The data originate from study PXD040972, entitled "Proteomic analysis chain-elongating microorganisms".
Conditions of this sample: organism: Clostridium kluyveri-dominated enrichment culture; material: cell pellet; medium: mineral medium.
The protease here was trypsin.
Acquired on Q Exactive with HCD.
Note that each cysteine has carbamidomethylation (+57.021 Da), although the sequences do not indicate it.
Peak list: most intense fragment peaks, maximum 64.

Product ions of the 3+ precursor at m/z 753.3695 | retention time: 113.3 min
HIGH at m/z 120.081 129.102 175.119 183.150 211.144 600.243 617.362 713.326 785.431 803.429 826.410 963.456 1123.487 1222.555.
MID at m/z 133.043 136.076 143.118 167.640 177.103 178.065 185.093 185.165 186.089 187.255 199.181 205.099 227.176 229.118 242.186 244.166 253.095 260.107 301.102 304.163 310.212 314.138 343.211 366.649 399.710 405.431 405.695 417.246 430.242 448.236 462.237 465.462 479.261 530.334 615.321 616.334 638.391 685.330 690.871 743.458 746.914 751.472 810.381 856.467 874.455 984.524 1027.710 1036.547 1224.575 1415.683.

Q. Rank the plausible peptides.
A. AFEHDIIPIVCCGESLLER [high, 99%]

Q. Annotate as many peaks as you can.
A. 826.41 [b7]; 1123.49 [y9]; 120.08 [Imm-F]; 713.33 [b6]; 963.46 [y8]; 600.24 [b5]; 183.15 [int. IP-28]; 803.43 [y7]; 175.12 [y1]; 211.14 [int. IP]; 617.36 [y5]; 1222.56 [y10]; 133.04 [Imm-C(cam)]; 1036.55 [b9]; 304.16 [y2]; 417.25 [y3]; 199.18 [int. II-28]; 229.12 [int. DI]; 685.33 [a6]; 462.24 [b8^2]; 479.26 [int. HDII]; 530.33 [y4]; 310.21 [int. PIV]; 253.10 [int. HD]; 227.18 [int. II]; 260.11 [int. VC]

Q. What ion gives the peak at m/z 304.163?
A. m/z 304.163: y2, the last 2 residues (ER), charge 1+.

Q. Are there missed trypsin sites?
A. No missed sites.